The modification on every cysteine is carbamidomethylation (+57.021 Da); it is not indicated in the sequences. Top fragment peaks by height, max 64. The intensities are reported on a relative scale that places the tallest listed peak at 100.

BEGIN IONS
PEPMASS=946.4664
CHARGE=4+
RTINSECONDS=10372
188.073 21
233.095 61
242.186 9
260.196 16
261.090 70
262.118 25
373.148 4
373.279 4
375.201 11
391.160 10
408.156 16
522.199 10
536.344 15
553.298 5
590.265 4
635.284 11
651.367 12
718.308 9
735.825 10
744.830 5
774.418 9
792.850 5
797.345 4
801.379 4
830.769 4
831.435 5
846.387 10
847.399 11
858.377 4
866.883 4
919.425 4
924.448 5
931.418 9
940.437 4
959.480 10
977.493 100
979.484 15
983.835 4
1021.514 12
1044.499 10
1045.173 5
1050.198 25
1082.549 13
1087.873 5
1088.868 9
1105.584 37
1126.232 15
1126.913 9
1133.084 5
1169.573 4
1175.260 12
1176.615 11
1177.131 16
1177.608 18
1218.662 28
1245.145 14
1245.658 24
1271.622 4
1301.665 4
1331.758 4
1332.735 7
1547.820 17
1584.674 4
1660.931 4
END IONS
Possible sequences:
1. MEFNLSNSEEIHSDFQTLISEILKPNDDYLLK (secure, 99%)
Modified residues: none; Elemental formula: C168H260N40O57S; Calculated monoisotopic mass: 3781.8397 Da; Mass error: -0.8 ppm; From protein: Serpin B10 (SERPINB10, P48595); Protein positions: 78-109; Taxon: Homo sapiens; Measured neutral mass: 3781.836 Da; Residues whose order the peaks leave open: M1-E2, S6-I11, D14-L18, S20-E21, P25-D27, L31-K32
Labelled peaks: y8 at 977.49, b2 at 261.09, a2 at 233.10, y9 at 1105.58, y10 at 1218.66, y27³⁺ at 1050.20, int(FN) at 262.12, y13 at 1547.82, y2 at 260.20, b3 at 408.16, y4 at 536.34, y21²⁺ at 1245.15, y5 at 651.37, b5 at 635.28, int(FNL) at 375.20, y20²⁺ at 1176.62, y8-H2O at 959.48, b4 at 522.20, int(EFN) at 391.16, y2-H2O at 242.19, y13²⁺ at 774.42, y19²⁺ at 1133.08, y9²⁺ at 553.30, y28³⁺ at 1087.87, y11 at 1331.76, y14 at 1660.93, int(EFN-H2O) at 373.15, y3 at 373.28

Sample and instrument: Species sampled: Homo sapiens. Sample details: material: monocyte culture supernatant (secretome); method: SDS-PAGE in-gel digest, nanoLC-MS/MS Q Exactive HCD, label-free. Protease: trypsin. Fragmentation method: HCD.